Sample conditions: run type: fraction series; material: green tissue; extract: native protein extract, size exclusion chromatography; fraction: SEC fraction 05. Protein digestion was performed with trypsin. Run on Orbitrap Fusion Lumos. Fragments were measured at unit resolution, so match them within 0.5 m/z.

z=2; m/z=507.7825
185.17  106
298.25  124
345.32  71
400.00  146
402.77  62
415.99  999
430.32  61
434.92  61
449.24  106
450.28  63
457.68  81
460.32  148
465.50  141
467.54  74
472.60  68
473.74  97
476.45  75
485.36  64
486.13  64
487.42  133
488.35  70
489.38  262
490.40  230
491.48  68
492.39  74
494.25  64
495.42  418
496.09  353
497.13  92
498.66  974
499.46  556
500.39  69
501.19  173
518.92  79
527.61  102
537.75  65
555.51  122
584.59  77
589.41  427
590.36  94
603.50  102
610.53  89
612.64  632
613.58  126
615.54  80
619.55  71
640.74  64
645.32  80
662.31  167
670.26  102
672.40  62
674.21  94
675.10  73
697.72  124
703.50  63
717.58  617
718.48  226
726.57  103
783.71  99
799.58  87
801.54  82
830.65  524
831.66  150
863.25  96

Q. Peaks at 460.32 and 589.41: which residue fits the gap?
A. The match is glutamate (E): gap 129.09, residue mass 129.04.

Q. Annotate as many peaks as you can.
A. [(345.32, "y3 +LGR"), (460.32, "y4 +D"), (589.41, "y5 +E"), (717.58, "y6 +Q"), (830.65, "y7 +I"), (415.99, "y7 2+"), (472.60, "y8 2+ +I"), (185.17, "b2 +AI"), (298.25, "b3 +I"), (555.51, "b5 +QE"), (670.26, "b6 +D"), (783.71, "b7 +L"), (498.66, "parent-H2O 2+"), (590.36, "y5 isotope"), (718.48, "y6 isotope"), (831.66, "y7 isotope")]

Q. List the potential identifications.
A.
  AIIQEDLGR	secure

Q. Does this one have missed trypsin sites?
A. No.

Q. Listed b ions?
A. b2, b3, b5, b6 and b7.

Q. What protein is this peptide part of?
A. Protein kinase domain-containing protein (SELMODRAFT_165641, D8QVR4), residues 141 to 149 (not unique: other genes encoding it, 1).

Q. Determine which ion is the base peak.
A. The signal at m/z 415.99 is annotated y7 2+: the last 7 residues (IQEDLGR), charge 2+.